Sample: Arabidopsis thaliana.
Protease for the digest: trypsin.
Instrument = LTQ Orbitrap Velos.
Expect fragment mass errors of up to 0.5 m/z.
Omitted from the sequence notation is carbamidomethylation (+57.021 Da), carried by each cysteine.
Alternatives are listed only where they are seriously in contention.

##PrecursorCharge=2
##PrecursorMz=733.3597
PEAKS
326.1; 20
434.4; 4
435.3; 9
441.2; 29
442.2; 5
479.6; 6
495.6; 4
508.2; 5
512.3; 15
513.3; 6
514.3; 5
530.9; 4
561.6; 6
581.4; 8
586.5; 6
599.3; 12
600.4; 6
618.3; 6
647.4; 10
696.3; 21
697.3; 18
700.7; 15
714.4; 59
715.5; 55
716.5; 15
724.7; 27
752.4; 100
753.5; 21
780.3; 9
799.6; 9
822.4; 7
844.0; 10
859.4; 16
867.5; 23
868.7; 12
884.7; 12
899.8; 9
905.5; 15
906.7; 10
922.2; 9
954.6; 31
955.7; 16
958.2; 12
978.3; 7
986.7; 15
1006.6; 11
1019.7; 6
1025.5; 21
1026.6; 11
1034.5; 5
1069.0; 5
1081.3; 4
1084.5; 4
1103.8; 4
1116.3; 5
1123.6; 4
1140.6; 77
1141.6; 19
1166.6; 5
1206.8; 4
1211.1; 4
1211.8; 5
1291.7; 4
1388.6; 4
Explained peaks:
326.1 b(2)
434.4 y(7)^2
435.3 y(3)
441.2 b(3)
442.2 b(3) isotope
512.3 b(4)
599.3 b(5)
600.4 b(5) isotope
696.3 b(6)-H2O
714.4 b(6)
724.7 precursor-H2O^2
752.4 y(6)
753.5 y(6) isotope
867.5 y(7)
954.6 y(8)
955.7 y(8) isotope
1025.5 y(9)
1026.6 y(9) isotope
1123.6 y(10)-NH3
1140.6 y(10)
1141.6 y(10) isotope
1291.7 b(11)
Sequence: [Delta:H(2)C(2)]-IWDASDPGYFLR [fairly high, 85%]
Theoretical neutral mass: 1464.7038 Da
Cleavages seen: 7 of 11
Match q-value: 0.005
Precursor neutral mass: 1464.705 Da